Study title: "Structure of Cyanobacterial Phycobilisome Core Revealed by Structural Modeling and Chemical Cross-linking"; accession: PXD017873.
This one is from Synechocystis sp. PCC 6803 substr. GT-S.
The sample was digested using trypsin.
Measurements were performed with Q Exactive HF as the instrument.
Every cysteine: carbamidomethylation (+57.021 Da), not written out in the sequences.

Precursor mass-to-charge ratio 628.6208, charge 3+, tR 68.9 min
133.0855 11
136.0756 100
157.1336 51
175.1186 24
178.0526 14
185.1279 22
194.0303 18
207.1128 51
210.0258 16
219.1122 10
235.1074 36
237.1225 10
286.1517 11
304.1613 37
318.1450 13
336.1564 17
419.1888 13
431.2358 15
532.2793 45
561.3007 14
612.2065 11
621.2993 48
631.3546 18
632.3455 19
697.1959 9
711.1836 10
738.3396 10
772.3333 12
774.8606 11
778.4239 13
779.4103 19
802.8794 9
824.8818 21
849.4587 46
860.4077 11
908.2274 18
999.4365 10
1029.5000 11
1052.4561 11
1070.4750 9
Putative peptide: YATYAMLAGDASILDER with an aluminium ion in place of three protons (+23.958 Da); the site is not settled (confidence 90%)
Species: Synechocystis sp.
Neutral mass: 1882.841 Da
Fragment ions: y1 (175.1186) | y2 (304.1613) | y3 (419.1888) | y4 (532.2793) | y9 (999.4365) | y10 (1070.4750) | y14^2+ (774.8606) | b2 (235.1074) | b3 (336.1564) | y2-H2O (286.1517) | y10-H2O (1052.4561) | b3-H2O (318.1450) | a2 (207.1128) | internal LA-CO (157.1336) | internal LA (185.1279) | imm(Y) (136.0756)